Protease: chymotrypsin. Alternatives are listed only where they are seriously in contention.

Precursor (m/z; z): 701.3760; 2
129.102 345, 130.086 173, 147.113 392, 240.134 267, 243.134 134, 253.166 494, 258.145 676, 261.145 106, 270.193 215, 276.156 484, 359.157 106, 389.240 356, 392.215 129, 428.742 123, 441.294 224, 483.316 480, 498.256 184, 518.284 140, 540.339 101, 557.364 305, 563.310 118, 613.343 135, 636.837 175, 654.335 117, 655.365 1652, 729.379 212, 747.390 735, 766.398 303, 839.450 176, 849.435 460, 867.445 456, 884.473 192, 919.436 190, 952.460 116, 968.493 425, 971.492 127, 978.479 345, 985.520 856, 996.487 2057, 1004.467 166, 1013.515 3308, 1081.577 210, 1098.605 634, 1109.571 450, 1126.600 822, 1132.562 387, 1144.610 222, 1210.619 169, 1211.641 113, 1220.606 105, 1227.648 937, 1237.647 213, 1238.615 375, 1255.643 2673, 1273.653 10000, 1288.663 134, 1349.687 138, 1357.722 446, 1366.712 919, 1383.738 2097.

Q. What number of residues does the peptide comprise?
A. It contains 12 residues.

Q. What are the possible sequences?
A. LRGRGDQTEIEK
Confidence in the match: confident, 99%

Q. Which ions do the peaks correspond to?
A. 129.10: y1-H2O, 130.09: y1-NH3, 147.11: y1, 243.13: internal EI, 253.17: b2-NH3, 258.15: y2-H2O, 270.19: b2, 276.16: y2, 359.16: internal QTE, 389.24: y3, 392.22: b7^2, 483.32: b4, 498.26: b9-H2O^2, 518.28: y4, 540.34: b5, 655.37: b6, 729.38: y6-H2O, 747.39: y6, 766.40: b7-NH3, 867.45: b8-NH3, 884.47: b8, 919.44: y8, 985.52: a9, 996.49: b9-NH3, 1013.52: b9, 1098.61: a10, 1109.57: b10-NH3, 1126.60: b10, 1132.56: y10, 1227.65: a11, 1238.62: b11-NH3, 1255.64: b11, 1288.66: y11

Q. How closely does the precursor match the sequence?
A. Theoretical m/z = 701.3759, thus error = +0.2 ppm.

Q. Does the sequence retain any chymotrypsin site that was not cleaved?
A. 1, located after L1.